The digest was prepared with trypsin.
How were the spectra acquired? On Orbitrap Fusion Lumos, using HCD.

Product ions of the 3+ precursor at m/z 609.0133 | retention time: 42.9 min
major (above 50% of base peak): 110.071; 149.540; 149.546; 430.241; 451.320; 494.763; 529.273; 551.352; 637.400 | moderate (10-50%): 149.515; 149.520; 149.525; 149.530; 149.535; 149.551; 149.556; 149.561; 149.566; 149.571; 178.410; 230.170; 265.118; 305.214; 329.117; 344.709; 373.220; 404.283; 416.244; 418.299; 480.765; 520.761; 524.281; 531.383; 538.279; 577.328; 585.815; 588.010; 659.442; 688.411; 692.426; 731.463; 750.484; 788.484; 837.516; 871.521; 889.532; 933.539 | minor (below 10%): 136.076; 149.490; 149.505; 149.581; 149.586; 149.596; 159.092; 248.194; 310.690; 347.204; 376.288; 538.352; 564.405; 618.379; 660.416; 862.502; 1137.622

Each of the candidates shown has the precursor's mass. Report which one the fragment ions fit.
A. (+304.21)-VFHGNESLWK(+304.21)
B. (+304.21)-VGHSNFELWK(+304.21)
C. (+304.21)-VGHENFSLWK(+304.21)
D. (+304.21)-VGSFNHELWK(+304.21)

(+304.21)-VFHGNESLWK(+304.21), option A. Count of matched b and y ions: 13 for A, 5 for B, 7 for C and 5 for D.

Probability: 99%
Fragment assignments: 110.071 = H immonium, 159.092 = W immonium, 305.214 = tag ion, 310.690 = y2-NH3^2+, 344.709 = b3^2+, 373.220 = b4^2+, 376.288 = a1, 404.283 = b1, 430.241 = b5^2+, 451.320 = y1, 494.763 = b6^2+, 529.273 = b7-H2O^2+, 538.279 = b7^2+, 551.352 = b2, 585.815 = b8-H2O^2+, 637.400 = y2, 660.416 = a3, 688.411 = b3, 750.484 = y3, 837.516 = y4, 1137.622 = y7